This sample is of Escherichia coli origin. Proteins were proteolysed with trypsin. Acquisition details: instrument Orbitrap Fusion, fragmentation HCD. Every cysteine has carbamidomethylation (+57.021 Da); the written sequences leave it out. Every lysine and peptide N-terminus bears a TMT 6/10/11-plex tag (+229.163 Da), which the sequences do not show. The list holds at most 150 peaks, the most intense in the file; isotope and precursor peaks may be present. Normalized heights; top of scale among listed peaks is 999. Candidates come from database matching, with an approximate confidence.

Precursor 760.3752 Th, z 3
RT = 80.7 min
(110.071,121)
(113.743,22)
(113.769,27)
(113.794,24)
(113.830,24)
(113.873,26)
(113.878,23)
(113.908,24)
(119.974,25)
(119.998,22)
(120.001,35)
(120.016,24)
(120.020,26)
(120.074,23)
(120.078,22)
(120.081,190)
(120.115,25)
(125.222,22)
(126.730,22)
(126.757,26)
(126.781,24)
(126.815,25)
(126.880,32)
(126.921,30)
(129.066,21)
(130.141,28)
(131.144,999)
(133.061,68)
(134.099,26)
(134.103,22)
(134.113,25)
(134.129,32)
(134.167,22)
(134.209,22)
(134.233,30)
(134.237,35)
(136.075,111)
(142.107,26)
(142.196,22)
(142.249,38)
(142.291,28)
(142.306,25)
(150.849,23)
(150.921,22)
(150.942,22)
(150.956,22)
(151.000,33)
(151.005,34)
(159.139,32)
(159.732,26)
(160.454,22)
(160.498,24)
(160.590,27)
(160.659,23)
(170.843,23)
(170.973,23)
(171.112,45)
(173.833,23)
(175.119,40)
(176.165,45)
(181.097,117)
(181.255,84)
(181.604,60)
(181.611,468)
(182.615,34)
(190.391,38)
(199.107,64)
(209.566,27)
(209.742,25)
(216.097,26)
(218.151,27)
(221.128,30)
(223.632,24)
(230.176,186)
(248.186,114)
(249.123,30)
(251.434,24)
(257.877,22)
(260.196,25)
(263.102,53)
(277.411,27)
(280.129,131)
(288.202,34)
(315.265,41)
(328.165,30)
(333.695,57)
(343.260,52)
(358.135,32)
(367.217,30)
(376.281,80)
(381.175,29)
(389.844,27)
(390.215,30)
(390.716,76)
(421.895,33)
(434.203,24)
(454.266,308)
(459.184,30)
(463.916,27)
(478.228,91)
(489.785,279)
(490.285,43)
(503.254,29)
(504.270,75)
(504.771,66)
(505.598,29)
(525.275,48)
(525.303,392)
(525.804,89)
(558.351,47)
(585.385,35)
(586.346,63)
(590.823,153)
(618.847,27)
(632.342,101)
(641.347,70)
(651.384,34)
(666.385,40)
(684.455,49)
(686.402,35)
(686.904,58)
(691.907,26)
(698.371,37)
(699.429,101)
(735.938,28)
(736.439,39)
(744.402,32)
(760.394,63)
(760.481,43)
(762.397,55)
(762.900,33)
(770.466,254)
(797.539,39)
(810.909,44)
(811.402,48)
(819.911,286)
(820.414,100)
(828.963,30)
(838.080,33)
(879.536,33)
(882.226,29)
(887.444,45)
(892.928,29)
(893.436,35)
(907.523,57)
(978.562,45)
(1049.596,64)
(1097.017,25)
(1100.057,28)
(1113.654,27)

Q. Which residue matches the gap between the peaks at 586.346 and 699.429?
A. The peaks are 113.083 apart, matching leucine or isoleucine (L/I) with residue mass 113.084.

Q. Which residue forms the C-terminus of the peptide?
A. Asparagine (N).

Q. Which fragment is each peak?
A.
y1 +N	133.061
y2 +F	280.129
y3 +T	381.175
y4 +P	478.228
b1 +I	343.260
b3 +NE	586.346
b4 +L	699.429
b5 +A	770.466
b6 +H	907.523
b6²⁺	454.266
b7 +A	978.562
b7²⁺	489.785
b8 +A	1049.596
b8²⁺	525.303
b9²⁺ +M	590.823
b10²⁺ +T	641.347
b11²⁺ +N	698.371
b12²⁺ +Q	762.397
b13²⁺ +D	819.911
y2-NH3	263.102
b10-H2O²⁺	632.342
b13-H2O²⁺	810.909
b14-NH3²⁺	892.928
a1	315.265
a3	558.351
int PT-CO	171.112
int PT-H2O	181.097
int PT	199.107
int TN	216.097
int TF-CO	221.128
int TF	249.123
int NQD	358.135
int TNQD	459.184
Imm-H	110.071
Imm-F	120.081
Imm-Y	136.075
reporter ion	130.141
reporter ion	131.144
b7²⁺ M+1	490.285
b8²⁺ M+1	525.804
b12²⁺ M+1	762.900
b13²⁺ M+1	820.414
b14-NH3²⁺ M+1	893.436

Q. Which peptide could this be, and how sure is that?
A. INELAHAAMTNQDYPTFN
Confidence: almost certain, 99%

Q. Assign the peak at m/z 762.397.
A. The peak at m/z 762.397 is assigned to b12²⁺, which represents the first 12 residues (INELAHAAMTNQ), charge 2+.

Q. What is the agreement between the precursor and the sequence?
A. The computed m/z is 760.3703; the error is therefore +6.4 ppm.